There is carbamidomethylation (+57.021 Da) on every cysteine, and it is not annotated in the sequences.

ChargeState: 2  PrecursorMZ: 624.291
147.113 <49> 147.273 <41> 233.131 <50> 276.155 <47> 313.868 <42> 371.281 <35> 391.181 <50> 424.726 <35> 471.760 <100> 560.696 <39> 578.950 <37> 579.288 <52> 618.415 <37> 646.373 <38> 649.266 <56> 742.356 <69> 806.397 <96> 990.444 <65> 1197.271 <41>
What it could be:
* GSINNLEEDEK (prob. 99%)
Calculated mass: 1246.5677 Da
Bond coverage: 5 of 10
Explained peaks:
- 147.11: y1
- 276.16: y2
- 391.18: y3
- 649.27: y5
- 990.44: y8

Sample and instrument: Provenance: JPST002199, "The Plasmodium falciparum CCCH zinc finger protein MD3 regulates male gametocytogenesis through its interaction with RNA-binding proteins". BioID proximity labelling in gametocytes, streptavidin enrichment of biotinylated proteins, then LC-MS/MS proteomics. Experimental condition: organism: Plasmodium falciparum. Proteolytic enzyme: trypsin. Dissociation method: HCD.